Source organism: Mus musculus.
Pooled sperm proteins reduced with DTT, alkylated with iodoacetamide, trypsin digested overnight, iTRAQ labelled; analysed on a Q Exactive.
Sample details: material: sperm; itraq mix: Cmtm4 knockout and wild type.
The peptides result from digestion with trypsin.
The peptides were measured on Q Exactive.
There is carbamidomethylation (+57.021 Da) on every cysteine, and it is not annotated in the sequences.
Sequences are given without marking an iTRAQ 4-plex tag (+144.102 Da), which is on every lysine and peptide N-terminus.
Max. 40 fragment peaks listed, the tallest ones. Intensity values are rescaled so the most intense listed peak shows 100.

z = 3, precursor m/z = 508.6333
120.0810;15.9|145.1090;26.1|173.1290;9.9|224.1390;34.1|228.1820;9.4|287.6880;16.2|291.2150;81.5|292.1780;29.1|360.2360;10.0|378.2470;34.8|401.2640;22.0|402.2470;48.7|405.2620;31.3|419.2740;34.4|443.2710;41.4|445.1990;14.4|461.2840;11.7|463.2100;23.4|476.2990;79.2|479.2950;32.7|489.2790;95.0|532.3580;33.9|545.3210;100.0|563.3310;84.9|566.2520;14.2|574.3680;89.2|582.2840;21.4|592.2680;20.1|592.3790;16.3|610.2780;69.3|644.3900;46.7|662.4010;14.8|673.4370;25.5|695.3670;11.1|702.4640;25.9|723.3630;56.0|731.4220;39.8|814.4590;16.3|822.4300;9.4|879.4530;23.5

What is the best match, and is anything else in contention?
GCTFLVGLIQK (very strong)

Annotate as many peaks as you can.
y1 291.22
b4 610.28
b5 723.36
y2-NH3 402.25
y2 419.27
y3 532.36
intact tag 145.11
y5 702.46
b7 879.45
b3 463.21
y2-H2O 401.26
a4 582.28
b4-H2O 592.27
imm(F) 120.08
b3-H2O 445.20
a5 695.37
b6 822.43

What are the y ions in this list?
y1, y2, y3 and y5.

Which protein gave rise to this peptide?
Calpain-2 catalytic subunit (Capn2, O08529), residues 404 to 414 (other genes whose proteins hold it: 1).